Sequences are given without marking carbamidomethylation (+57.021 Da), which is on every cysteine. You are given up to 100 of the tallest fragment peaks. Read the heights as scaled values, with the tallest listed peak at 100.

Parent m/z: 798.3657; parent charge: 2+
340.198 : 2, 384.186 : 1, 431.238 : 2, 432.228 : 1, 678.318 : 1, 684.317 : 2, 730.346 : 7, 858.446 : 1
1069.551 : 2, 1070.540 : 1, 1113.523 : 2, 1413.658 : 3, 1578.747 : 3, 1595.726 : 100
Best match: (pyro)-QAPSCPNKPSDGQAR, probable, 90%
Error: +0.7 ppm
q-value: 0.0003
From protein: Leiomodin-1 (Lmod1, Q8BVA4)
Residues: 289-303
Order taken from the database: Q1-A2, P3-C5, P6-N7, P9-D11, G12-R15
What each peak is: 431.238 y4, 730.346 y7, 858.446 y8, 1069.551 y10, 1413.658 y13, 1595.726 precursor

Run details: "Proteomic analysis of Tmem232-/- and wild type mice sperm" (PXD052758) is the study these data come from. The sample under study is from Mus musculus. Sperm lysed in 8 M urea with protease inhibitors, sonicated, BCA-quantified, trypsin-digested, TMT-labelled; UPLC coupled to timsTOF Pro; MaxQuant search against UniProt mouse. Proteins were subjected to digestion with trypsin. Instrument | timsTOF Pro. Note that fragments of known charge are reported as if singly charged.